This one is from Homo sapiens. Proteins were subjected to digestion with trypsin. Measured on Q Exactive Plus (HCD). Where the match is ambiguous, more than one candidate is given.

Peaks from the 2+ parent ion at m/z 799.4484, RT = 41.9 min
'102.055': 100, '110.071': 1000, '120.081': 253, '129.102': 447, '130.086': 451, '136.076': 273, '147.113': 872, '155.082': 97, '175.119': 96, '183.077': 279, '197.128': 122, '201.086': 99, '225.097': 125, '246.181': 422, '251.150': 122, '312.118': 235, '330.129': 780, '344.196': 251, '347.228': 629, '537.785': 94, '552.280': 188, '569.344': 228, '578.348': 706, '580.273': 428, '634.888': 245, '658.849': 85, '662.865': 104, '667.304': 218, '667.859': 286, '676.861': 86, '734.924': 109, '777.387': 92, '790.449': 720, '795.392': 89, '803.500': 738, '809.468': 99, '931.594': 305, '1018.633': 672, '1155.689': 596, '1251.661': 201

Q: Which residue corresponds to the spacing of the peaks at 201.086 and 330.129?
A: Here the gap is 129.043, a match for glutamate (E) with its residue mass of 129.043.

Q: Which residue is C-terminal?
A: Lysine, i.e. K.

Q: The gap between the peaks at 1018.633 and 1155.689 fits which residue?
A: The difference is 137.056, which corresponds to histidine (H), residue mass 137.059.

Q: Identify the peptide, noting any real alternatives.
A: EAEIHSKPVFITVK (99%)

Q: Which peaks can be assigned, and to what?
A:
102.055	a1
110.071	H immonium
120.081	F immonium
129.102	y1-H2O
130.086	y1-NH3
147.113	y1
183.077	b2-H2O
197.128	PV internal
201.086	b2
225.097	HS internal
246.181	y2
251.150	IH internal
312.118	b3-H2O
330.129	b3
344.196	PVF internal
347.228	y3
552.280	a5
569.344	y10-H2O^2+
578.348	y10^2+
580.273	b5
634.888	y11^2+
667.304	b6
667.859	b12-H2O^2+
676.861	b12^2+
734.924	y13^2+
777.387	b7-H2O
790.449	p-H2O^2+
795.392	b7
803.500	y7
931.594	y8
1018.633	y9
1155.689	y10
1251.661	b11

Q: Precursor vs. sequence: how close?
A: The m/z calculates to 799.4510, so the error is -3.3 ppm.

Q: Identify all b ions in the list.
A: b2, b3, b5, b6, b7, b11 and b12.